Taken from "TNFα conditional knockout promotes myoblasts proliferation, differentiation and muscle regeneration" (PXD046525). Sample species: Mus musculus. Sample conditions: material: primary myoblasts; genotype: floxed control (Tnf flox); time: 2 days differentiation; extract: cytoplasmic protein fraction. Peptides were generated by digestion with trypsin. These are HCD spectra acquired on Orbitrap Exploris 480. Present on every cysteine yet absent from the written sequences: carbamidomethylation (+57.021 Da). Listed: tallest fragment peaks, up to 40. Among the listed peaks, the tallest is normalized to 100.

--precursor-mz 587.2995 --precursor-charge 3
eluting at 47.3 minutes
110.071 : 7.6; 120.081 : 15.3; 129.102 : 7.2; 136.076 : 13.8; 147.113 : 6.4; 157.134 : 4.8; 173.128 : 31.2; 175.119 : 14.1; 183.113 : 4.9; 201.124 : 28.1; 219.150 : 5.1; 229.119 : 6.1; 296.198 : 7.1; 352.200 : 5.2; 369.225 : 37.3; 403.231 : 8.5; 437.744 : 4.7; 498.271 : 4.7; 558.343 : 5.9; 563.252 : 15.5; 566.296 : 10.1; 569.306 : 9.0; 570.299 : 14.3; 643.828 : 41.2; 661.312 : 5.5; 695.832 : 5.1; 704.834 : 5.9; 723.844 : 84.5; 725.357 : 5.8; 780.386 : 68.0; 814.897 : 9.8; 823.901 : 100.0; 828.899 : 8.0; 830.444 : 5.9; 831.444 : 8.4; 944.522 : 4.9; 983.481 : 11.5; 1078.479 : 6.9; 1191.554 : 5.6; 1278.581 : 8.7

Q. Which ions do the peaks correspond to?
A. y1+ 175.119, y3+ 369.225, y4+ 498.271, y5+ 569.306, y9+ 983.481, y10++ 570.299, y11++ 643.828, y12++ 723.844, y13++ 780.386, y14++ 823.901, b2+ 201.124, y3-NH3+ 352.200, y14-H2O++ 814.897, b2-H2O+ 183.113, b3-H2O+ 296.198, a2+ 173.128, Imm-F 120.081

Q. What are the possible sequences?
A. LSLCFRPTSEAEPPR 0.99

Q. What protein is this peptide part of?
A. Fasciculation and elongation protein zeta-2 (Fez2, Q6TYB5), residues 54 to 68.

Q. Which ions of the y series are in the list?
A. y1, y3, y4, y5, y9, y10, y11, y12, y13 and y14.